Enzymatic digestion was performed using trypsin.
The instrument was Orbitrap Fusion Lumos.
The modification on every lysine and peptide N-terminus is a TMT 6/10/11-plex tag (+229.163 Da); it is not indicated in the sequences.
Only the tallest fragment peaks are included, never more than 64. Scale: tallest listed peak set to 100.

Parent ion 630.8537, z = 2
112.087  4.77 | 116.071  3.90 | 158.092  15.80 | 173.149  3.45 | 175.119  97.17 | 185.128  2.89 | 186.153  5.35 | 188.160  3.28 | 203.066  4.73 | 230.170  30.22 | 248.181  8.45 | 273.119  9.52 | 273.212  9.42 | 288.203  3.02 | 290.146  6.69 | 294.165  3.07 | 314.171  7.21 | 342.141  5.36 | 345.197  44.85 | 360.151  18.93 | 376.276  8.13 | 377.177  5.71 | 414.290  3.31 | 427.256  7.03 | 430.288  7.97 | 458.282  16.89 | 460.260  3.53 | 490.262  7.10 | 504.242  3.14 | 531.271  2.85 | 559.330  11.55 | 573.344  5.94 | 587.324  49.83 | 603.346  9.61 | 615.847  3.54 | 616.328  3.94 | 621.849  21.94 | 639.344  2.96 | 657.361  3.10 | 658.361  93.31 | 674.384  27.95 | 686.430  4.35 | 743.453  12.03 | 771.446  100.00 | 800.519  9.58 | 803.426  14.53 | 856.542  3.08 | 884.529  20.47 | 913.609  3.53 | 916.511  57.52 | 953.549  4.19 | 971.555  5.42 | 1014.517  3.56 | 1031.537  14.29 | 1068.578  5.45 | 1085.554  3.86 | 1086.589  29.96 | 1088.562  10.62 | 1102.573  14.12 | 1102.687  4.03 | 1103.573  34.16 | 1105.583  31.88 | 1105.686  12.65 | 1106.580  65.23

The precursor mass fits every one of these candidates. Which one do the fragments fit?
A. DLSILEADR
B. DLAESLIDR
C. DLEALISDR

C. Matching b and y ions: 8 for A, 10 for B and 16 for C.

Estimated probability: 99%
Peaks accounted for:
ion	m/z
Imm-R-NH3	112.087
y1-NH3	158.092
y1	175.119
int AL	185.128
int SD	203.066
cleaved tag	230.170
y2-NH3	273.119
y2	290.146
int LEA	314.171
b1	345.197
y3-NH3	360.151
y3	377.177
int LEAL	427.256
a2	430.288
b2	458.282
y4	490.262
a3	559.330
b3	587.324
y5	603.346
prec-H2O++	621.849
y6-NH3	657.361
b4	658.361
y6	674.384
a5	743.453
b5	771.446
y7	803.426
b6	884.529
y8	916.511
b7-H2O	953.549
b7	971.555
b8-H2O	1068.578
b8	1086.589